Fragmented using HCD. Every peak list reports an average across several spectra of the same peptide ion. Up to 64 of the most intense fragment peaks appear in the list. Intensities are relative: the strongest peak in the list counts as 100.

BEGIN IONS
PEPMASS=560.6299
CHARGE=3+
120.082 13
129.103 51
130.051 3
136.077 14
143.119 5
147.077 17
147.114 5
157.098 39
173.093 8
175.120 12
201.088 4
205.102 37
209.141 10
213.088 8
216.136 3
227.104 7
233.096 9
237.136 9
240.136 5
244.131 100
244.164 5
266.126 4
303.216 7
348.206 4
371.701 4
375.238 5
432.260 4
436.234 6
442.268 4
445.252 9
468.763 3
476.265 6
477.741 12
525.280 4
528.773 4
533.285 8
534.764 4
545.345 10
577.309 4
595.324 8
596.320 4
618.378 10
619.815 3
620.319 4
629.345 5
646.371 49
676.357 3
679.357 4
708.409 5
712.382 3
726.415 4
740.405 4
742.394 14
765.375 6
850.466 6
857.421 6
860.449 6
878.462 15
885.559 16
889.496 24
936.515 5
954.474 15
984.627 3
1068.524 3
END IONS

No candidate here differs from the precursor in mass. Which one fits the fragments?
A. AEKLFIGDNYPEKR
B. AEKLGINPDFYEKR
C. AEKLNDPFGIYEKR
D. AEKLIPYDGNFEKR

(B)

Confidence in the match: 0.99
Matched peaks: y1 175.120 | y2 303.216 | y3 432.260 | y4 595.324 | y5 742.394 | y5++ 371.701 | y6 857.421 | y7 954.474 | y7++ 477.741 | y8 1068.524 | y8++ 534.764 | y10++ 619.815 | y11++ 676.357 | y12++ 740.405 | b2 201.088 | b4 442.268 | b7 726.415 | y4-H2O 577.309 | b7-H2O 708.409 | a2 173.093 | Imm-F 120.082 | Imm-Y 136.077 | y4 iso1 596.320 | y10++ iso1 620.319